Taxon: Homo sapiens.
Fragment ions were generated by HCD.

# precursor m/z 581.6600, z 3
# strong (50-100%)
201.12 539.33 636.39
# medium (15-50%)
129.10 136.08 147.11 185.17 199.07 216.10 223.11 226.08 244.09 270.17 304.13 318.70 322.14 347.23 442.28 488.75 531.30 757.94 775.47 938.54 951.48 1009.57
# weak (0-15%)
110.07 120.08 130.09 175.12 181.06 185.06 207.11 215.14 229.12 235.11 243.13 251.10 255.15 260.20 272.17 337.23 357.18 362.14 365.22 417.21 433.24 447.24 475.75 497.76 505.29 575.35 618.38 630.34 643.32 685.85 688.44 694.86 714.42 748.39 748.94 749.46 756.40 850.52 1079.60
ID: DLSGNRLHTLPPGLPR
Match confidence: firm, 99%
Close rivals: none found
Modified residues: none
Chemical formula: C76H127N25O22
Precursor mass error: -0.3 ppm
Bond coverage: 11 of 15
From protein: Podocan (PODN, Q7Z5L7)
Measured neutral mass: 1741.958 Da
Residues the ladder does not order: D1-L2, G4-R6, G13-L14
Marked peaks: y6+ = 636.39, y5+ = 539.33, a2+ = 201.12, y14++ = 757.94, y6++ = 318.70, y4+ = 442.28, b9-H2O++ = 488.75, y5++ = 270.17, int LPPG = 365.22, immonium H = 110.07, b9++ = 497.76, y7+ = 749.46, int TL = 215.14, b8++ = 447.24, y2-NH3+ = 255.15, b7+ = 756.40, y13++ = 714.42, b2+ = 229.12, y8+ = 850.52, b6+ = 643.32, y1+ = 175.12, y2+ = 272.17, y14-H2O++ = 748.94